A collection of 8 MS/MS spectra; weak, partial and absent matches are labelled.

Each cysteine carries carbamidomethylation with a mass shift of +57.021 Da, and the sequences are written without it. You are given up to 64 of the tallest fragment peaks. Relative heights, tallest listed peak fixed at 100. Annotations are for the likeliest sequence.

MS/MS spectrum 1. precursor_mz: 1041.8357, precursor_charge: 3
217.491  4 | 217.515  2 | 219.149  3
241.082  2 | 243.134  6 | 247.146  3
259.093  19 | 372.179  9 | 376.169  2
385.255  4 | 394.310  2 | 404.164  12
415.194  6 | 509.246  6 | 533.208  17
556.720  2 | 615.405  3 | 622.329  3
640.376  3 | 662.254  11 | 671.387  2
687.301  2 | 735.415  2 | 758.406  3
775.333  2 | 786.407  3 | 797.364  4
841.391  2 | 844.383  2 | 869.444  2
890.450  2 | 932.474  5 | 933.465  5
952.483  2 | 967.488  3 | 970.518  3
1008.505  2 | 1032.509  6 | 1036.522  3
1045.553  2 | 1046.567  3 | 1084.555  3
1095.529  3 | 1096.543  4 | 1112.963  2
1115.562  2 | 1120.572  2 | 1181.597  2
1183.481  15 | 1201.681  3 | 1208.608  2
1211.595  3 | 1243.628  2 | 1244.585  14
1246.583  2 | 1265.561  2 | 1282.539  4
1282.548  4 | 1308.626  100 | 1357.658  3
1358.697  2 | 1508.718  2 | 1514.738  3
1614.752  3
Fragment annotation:
1183.481	b11
1244.585	y11
1282.548	b12
1357.658	y12
1084.555	y10
640.376	y6
1614.752	y14
970.518	y9
556.720	b10++
1508.718	b14
Putative peptide: DTHNCAQDGLAVLLEQLCNCGISGLHVK isolated at M+1 - 90%
Mods: only the fixed ones; Chemical formula: C129H212N40O44S3; Share of listed intensity explained: 15%; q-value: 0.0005; Protein: Uncharacterized protein si:ch211-183d21.1 (si:ch211-183d21.1, A0AC58ISJ4)

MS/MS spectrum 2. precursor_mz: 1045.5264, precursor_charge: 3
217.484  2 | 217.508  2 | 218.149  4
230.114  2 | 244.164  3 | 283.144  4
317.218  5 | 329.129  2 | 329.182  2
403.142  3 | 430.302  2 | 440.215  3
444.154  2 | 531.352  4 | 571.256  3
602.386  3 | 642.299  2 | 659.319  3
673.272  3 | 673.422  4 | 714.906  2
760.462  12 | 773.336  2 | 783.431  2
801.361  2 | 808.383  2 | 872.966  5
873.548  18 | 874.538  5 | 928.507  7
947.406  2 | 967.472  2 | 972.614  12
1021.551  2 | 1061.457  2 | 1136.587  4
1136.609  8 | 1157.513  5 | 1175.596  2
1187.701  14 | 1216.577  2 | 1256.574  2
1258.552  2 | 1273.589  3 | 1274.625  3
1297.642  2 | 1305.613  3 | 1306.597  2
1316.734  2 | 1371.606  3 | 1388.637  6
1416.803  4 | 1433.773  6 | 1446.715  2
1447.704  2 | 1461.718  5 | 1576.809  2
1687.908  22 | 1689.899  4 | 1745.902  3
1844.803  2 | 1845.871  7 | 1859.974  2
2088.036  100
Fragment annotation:
873.548	y9
1187.701	y12
760.462	y8
972.614	y10
1388.637	b12
1157.513	b10-NH3
872.966	y17++
317.218	y3
673.422	y7
1416.803	y14
531.352	y5
218.149	y2
1273.589	b11
659.319	b6
571.256	b5-NH3
440.215	b4-NH3
602.386	y6
403.142	int. CQN
1371.606	b12-NH3
444.154	int. DPAC
230.114	int. SAA
329.182	b3
642.299	b6-NH3
1859.974	y18
947.406	b8
329.129	int. PAC
1256.574	b11-NH3
430.302	y4
1061.457	b9
1576.809	y15
Putative peptide: QSIQMACQNLVDPACTQSQVLSAATIVAK isolated at M+2 - 99%
Mods: only the fixed ones; Chemical formula: C130H222N38O45S3; Share of listed intensity explained: 38%; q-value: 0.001; Protein: Talin-1 isoform X1 (tln1, A0A8M2B1K5)

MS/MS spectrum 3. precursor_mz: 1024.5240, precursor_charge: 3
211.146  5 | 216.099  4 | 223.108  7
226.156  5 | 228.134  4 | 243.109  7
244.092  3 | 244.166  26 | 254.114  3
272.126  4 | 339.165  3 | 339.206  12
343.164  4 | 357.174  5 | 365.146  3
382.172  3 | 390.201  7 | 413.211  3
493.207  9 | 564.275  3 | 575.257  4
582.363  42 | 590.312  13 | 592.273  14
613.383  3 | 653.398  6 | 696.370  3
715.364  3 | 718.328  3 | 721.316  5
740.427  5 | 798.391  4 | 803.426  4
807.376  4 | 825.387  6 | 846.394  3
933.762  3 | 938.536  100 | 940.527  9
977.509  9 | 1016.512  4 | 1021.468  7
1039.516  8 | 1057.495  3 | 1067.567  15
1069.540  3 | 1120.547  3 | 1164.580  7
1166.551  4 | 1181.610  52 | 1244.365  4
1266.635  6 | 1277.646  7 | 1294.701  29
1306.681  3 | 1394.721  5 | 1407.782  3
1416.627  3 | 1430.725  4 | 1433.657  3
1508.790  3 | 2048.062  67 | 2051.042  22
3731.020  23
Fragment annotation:
938.536	y9
1181.610	y11
582.363	y5
1294.701	y12
244.166	y2
1067.567	y10
223.108	a2
1164.580	y11-NH3
653.398	y6
740.427	y7
226.156	y2-H2O
357.174	int. QVE
211.146	int. PL
1166.551	b21++
216.099	int. NT
803.426	y15-NH3++
228.134	int. QV
244.092	int. NE
413.211	int. NALN
718.328	b6-NH3
1407.782	y13
339.165	int. QVE-H2O
Putative peptide: SYKQVEDSVN[+0.9840]NALNTLLNEPTSAPLQPK - 25%; else SYKQVEDSVNN[+0.9840]ALNTLLNEPTSAPLQPK - 25%; else SYKQVEDSVNNALN[+0.9840]TLLNEPTSAPLQPK - 25%; else SYKQ[+0.9840]VEDSVNNALNTLLNEPTSAPLQPK - 10%
Protein: Uncharacterized protein wu:fc34e06 (wu:fc34e06, A0AC58JRZ0)

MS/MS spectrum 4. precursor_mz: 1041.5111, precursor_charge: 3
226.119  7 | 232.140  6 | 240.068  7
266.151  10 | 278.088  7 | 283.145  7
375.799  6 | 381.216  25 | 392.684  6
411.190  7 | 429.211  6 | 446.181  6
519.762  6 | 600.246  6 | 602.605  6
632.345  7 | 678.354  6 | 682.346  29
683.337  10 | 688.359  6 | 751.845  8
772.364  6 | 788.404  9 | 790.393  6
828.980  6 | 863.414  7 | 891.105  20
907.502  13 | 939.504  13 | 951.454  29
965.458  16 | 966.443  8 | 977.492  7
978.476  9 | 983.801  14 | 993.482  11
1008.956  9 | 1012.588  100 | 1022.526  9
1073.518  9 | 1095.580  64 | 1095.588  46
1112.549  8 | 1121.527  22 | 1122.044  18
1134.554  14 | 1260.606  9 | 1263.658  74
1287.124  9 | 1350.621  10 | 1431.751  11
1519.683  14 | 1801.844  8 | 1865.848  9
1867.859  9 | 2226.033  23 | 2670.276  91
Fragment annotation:
1263.658	y13
1095.580	y11
1134.554	y23++
1431.751	y15
266.151	int. APP
683.337	y7-H2O
788.404	y8
1022.526	b11
411.190	int. PPTD
632.345	y13++
226.119	int. GPA
Putative peptide: TAPPTDSALPADFFDSGPAPAPPISHSGSVSK isolated at M+1 - 60%

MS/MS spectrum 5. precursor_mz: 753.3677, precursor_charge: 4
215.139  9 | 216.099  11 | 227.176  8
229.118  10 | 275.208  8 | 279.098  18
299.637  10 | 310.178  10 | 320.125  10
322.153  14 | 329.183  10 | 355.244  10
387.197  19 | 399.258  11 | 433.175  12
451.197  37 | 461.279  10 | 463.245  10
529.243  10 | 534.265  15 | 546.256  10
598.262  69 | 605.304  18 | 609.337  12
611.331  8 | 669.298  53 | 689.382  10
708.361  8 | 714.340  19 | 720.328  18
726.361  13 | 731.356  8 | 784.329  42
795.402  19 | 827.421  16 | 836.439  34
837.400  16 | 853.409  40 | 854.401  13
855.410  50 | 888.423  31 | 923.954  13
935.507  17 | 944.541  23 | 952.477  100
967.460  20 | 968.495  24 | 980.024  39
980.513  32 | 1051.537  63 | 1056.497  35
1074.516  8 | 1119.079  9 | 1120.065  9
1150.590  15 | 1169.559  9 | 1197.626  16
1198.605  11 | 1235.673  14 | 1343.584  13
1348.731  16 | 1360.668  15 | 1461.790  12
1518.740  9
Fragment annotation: no ion series assigned
Putative peptide: no peptide assigned

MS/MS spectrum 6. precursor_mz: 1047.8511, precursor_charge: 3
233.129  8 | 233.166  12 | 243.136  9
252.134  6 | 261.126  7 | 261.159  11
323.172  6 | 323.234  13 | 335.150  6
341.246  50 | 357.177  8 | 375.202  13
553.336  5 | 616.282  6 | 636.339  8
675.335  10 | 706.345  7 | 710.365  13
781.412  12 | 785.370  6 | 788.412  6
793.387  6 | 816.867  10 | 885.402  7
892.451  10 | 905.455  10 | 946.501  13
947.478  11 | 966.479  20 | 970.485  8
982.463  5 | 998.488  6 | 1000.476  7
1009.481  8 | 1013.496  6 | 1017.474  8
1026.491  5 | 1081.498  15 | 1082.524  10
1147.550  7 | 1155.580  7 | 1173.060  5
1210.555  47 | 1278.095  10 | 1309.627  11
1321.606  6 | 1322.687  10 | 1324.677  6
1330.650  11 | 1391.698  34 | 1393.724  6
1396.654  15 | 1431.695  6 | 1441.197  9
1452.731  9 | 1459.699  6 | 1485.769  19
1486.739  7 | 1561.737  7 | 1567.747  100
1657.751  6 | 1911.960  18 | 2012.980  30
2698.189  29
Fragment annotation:
1210.555	y10
966.479	y8
1485.769	b13
1081.498	y9
1396.654	y12
375.202	b3
710.365	y5
233.166	a2
781.412	y6
1309.627	y11
261.159	b2
1322.687	b12
1441.197	y25++
Putative peptide: IFNLLPVHSVSDYPYSVEDGQACLYVR - 90%
Mods: only the fixed ones; Chemical formula: C143H213N35O43S; Error: +1.2 ppm; Share of listed intensity explained: 25%; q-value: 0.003; Protein: Alpha-2-macroglobulin precursor (a2m2d, A0AB13A9Y3)

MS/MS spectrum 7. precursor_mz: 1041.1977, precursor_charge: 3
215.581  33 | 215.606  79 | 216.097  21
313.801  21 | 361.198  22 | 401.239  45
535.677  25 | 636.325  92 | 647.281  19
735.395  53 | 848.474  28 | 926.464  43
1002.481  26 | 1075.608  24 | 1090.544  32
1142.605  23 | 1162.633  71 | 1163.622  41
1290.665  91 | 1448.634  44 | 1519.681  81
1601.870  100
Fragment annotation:
1601.870	y13
636.325	y4
1519.681	b14
1162.633	y9
735.395	y5
1448.634	b13
848.474	y6
1075.608	y8
361.198	y2
216.097	b3
Putative peptide: GASFANDLYHSWVAPTLQSNLLVQFWR isolated at M+1 - 90%
Mods: none; Chemical formula: C146H210N38O39; Share of listed intensity explained: 53%; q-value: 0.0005; Protein: Deoxyribonuclease-2-alpha (dnase2, B0JZP5)

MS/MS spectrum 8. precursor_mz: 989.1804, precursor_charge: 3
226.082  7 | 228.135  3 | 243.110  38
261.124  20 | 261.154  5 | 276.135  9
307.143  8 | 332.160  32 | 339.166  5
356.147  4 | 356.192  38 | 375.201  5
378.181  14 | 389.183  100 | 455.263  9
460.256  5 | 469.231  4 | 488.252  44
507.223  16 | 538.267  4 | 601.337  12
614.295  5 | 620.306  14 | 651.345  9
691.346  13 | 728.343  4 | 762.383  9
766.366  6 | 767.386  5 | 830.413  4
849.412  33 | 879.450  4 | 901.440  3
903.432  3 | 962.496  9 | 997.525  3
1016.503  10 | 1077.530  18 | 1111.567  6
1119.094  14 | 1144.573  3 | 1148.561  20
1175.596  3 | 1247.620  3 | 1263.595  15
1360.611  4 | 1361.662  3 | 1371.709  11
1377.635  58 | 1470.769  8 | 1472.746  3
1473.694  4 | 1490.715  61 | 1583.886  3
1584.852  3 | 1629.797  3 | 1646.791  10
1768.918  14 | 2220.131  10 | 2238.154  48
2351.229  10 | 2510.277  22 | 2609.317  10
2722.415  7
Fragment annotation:
356.192	b3
243.110	b2
2510.277	y21
261.124	y4-NH3++
1119.094	y19++
1768.918	y15
1371.709	y11
2609.317	y22
2220.131	y19-NH3
1016.503	y8
455.263	b4
651.345	y5
1470.769	y12
226.082	b2-NH3
2722.415	y23
766.366	y6
375.201	y3
339.166	b3-NH3
261.154	y2
356.147	int. PEE
469.231	int. LPEE
538.267	y4
879.450	y7
1144.573	y9
997.525	y17-NH3++
Putative peptide: NQLVCLPEEIGQLVNLQHLDLYNNK isolated at M+1 - 99%
Mods: only the fixed ones; Chemical formula: C130H210N36O41S; Share of listed intensity explained: 30%; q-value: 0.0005; Protein: Leucine-rich repeat-containing protein 59 (lrrc59, Q6NWG1)

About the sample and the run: Taxon: Danio rerio. The sample was digested using trypsin. Mass spectrometer used: Q Exactive HF. Fragment m/z values are singly charged equivalents where a charge could be assigned, and as recorded otherwise.